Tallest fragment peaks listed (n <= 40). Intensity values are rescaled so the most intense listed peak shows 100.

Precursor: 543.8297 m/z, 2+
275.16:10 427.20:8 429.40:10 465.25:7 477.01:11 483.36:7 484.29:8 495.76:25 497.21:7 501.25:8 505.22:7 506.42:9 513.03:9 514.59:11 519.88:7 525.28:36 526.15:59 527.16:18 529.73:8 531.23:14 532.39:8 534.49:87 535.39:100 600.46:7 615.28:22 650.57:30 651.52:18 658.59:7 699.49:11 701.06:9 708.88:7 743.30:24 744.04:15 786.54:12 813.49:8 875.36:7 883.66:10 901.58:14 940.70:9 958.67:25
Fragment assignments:
y3 275.16
y8 786.54
y9 901.58
y10 958.67
b5 501.25
b6 600.46
b7 699.49
b9 883.66
b10 940.70
b5-H2O 483.36
b5-NH3 484.29
prec-H2O++ 534.49
Peptide call: KGDTVVVIAGK
Confidence: confident
Competing matches: none
Chemical formula: C48H87N13O15
Calculated monoisotopic mass: 1085.6445 Da
Mass error: +0.4 ppm
Share of listed intensity explained: 29%
Protein match: Large ribosomal subunit protein uL24 (rplX, Q18CG6)
Protein positions: 5-15
Species: Clostridioides difficile
Observed mass: 1085.645 Da

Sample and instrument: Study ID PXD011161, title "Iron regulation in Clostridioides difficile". The sample derives from Clostridioides difficile 050-P50-2011. Sample conditions: material: cells (cytoplasmic proteome); genotype: wild type; treatment: high iron; dose: 15 µM iron; time: exponential growth phase; medium: Clostridium difficile minimal medium (CDMM). Digestion was done with trypsin. The fragmentation method was CID, and the measurements were made on LTQ Orbitrap Elite. Fragments were measured at unit resolution, so match them within 0.5 m/z.